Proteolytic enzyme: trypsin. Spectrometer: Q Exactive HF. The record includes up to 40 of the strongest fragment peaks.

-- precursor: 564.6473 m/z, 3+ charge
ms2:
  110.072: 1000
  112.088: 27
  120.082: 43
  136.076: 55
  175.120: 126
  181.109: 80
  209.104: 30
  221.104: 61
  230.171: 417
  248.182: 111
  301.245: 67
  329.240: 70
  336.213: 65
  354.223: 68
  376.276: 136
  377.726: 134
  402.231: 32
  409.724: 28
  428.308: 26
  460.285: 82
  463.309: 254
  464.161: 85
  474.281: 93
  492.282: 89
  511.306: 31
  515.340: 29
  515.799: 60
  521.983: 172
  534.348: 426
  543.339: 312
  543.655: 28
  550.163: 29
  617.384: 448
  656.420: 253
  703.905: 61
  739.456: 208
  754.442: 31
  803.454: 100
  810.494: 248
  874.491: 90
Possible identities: {"[+229.1629]-VVDLM[+15.9949]AHM[+15.9949]ASK[+229.1629]": "98%"}
Modifications: a TMT 6/10/11-plex tag on the N-terminus, oxidation on M5, oxidation on M8 and a TMT 6/10/11-plex tag on K11
Calculated mass: 1690.9152 Da
Precursor mass error: +2.9 ppm
Share of listed intensity explained: 77%
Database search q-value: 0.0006
What each peak is: y1+ = 376.276; y2+ = 463.309; y3+ = 534.348; y5++ = 409.724; b1+ = 329.240; b2+ = 428.308; b3+ = 543.339; b4+ = 656.420; b5+ = 803.454; b6+ = 874.491; y4-CH4SO+ = 617.384; y5-CH4SO+ = 754.442; y5-CH4SO++ = 377.726; b5-CH4SO+ = 739.456; b6-CH4SO+ = 810.494; a1+ = 301.245; a3+ = 515.340; int AH-CO = 181.109; int AH = 209.104; imm H = 110.072; cleaved tag = 230.171